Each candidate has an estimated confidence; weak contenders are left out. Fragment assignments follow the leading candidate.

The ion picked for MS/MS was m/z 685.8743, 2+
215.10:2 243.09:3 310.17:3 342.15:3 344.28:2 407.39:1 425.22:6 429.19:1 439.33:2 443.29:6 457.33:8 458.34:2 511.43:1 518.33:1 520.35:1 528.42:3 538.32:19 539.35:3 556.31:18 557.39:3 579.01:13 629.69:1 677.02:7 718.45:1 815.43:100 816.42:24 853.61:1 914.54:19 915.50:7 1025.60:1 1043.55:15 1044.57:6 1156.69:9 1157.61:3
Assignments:
518.33: y4
815.43: y7
914.54: y8
1043.55: y9
1156.69: y10
579.01: y10^2
215.10: b2
457.33: b4
556.31: b5
310.17: b3-H2O
439.33: b4-H2O
538.32: b5-H2O
528.42: a5
677.02: parent-H2O^2
458.34: b4 M+1
557.39: b5 M+1
816.42: y7 M+1
915.50: y8 M+1
1044.57: y9 M+1
1157.61: y10 M+1
Interpretation: LTIEVPAEELEK (very high)
Modified residues: none
Chemical formula: C61H103N13O22
Mass error: -0.0 ppm
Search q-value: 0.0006
Protein: Trigger factor (tig, A0A1M6FL79)
Residues: 15-26
Taxon: Butyrivibrio fibrisolvens
Neutral mass: 1369.734 Da

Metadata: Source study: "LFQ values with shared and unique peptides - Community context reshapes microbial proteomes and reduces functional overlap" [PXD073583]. Conditions of this sample: medium: YCFA medium. The proteins had been digested by trypsin. Method used for fragmentation: CID. The fragment scans are low resolution (about ±0.5 m/z).